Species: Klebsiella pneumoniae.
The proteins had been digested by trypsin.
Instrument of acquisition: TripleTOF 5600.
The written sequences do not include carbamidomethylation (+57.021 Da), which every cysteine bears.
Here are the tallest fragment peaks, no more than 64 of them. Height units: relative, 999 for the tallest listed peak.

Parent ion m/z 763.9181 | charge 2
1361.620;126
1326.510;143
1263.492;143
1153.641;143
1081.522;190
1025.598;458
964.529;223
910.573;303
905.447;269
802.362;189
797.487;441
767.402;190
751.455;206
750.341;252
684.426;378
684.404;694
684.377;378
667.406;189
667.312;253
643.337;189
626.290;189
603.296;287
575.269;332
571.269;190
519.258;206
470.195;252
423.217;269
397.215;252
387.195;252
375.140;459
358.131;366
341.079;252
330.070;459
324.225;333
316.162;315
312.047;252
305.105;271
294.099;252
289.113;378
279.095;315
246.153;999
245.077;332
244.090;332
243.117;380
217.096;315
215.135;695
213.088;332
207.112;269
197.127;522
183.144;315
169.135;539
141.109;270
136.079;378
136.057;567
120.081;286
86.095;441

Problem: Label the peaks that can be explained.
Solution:
86.095: imm. L/I
215.135: a2
246.153: y2
684.404: y6
797.487: y7
910.573: y8
1025.598: y9
1153.641: y10

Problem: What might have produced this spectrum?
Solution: ELMQDIIPLIDAR
Confidence in the match: confident

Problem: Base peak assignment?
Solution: m/z 246.153 is labelled y2, which refers to the last 2 residues (AR), charge 1+.